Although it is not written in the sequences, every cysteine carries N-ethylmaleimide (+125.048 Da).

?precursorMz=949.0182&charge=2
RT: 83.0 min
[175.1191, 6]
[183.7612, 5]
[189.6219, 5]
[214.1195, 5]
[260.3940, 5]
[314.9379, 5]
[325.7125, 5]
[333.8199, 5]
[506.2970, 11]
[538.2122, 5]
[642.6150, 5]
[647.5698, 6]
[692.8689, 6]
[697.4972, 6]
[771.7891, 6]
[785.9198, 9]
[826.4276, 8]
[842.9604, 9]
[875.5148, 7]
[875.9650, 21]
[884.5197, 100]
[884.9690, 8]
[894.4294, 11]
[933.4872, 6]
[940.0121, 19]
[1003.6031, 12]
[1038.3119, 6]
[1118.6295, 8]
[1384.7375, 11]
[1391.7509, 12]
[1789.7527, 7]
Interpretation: VNLSVHEDKNRVPYVK
Probability: 0.99
Modifications: none
Elemental formula: C84H137N25O25
Mass error: +0.1 ppm
Backbone bonds with an ion: 9 of 15
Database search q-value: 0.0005
Ions assigned: 875.9650 = b15++, 940.0121 = parent-H2O++, 1391.7509 = b12+, 1003.6031 = y8+, 506.2970 = y4+, 894.4294 = b8+, 1384.7375 = y11+, 785.9198 = y13++, 1118.6295 = y9+, 826.4276 = b14++, 875.5148 = y7+, 692.8689 = y11++, 214.1195 = b2+

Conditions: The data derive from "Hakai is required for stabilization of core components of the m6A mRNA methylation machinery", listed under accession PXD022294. Species: Drosophila melanogaster. The digesting enzyme was trypsin. Instrument: Q Exactive Plus, HCD.